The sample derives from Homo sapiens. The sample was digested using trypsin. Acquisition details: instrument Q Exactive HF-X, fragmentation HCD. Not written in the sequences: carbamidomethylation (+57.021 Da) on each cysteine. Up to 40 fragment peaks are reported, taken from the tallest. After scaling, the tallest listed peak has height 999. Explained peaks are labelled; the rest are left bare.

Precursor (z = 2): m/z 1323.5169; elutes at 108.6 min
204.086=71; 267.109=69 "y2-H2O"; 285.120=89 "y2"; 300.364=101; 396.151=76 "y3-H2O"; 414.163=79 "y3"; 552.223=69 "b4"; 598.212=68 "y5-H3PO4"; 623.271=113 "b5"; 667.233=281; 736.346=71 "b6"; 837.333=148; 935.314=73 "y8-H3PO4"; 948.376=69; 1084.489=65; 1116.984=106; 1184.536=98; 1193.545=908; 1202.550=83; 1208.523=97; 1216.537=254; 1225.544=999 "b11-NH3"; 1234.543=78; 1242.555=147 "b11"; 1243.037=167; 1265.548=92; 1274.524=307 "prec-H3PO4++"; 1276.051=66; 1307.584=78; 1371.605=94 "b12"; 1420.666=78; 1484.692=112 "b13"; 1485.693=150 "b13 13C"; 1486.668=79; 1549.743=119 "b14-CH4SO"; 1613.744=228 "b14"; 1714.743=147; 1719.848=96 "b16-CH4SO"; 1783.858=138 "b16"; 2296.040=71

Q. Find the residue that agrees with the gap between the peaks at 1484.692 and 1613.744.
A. The residue matching the gap of 129.052 is glutamate (E), residue mass 129.043.

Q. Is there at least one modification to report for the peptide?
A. Yes, it carries oxidation on M4, a heavy SILAC label on R10, phosphorylation on S17 and phosphorylation on S18.

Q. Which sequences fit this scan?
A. AFWM[Oxidation]AIGGDR[Label:13C(6)]DEIEGLS[Phospho]S[Phospho]DEEH (very strong, 99%)

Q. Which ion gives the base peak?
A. Assignment for m/z 1225.544: b11-NH3, i.e. the first 11 residues (AFWMAIGGDRD), charge 1+ after loss of ammonia.

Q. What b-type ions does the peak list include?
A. b4, b5, b6, b11, b12, b13, b14 and b16.

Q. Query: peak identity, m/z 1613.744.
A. For m/z 1613.744, the assignment is b14: the first 14 residues (AFWMAIGGDRDEIE), charge 1+.